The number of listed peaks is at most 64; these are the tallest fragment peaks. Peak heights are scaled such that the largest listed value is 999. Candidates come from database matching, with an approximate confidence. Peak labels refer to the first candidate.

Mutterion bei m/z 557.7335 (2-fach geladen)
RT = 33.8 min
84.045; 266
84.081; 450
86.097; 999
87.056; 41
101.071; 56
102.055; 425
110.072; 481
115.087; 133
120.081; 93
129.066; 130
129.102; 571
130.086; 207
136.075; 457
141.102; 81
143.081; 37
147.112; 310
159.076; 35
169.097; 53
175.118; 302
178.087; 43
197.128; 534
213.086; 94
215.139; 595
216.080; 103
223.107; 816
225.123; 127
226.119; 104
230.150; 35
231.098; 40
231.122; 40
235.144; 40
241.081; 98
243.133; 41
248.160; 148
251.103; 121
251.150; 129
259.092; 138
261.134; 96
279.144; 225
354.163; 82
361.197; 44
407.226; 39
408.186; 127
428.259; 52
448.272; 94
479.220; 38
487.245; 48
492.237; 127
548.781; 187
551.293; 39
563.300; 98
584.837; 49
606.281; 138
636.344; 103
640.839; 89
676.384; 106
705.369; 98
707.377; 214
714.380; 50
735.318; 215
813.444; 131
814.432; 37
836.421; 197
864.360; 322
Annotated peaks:
ion	m/z
y1 +R	175.118
y2 +W	361.197
y3 +M	492.237
y4 +N	606.281
y5 +E	735.318
y6 +E	864.360
b2 +SY	251.103
a2	223.107
Imm-E-H2O	84.045
Imm-N	87.056
Imm-E	102.055
Imm-Y	136.075
Candidate: SYEENMWR (firm, 99%)
Theoretical neutral mass: 1113.4549 Da | Mass error: -2.2 ppm | Explained intensity: 29% | Backbone bonds with an ion: 6 of 7 | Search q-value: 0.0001 | From protein: Alveolin domain containing intermediate filament IMC6 (TGGT1_220270, S7VPD3) | Residues: 107-114 | Species: Toxoplasma gondii | Residues whose order the peaks leave open: S1-Y2

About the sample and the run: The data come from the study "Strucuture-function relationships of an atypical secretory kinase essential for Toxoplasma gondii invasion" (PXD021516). Taxonomy: Toxoplasma gondii GT1. Peptides were produced with trypsin as the protease. Tandem mass spectra were obtained on Q Exactive Plus.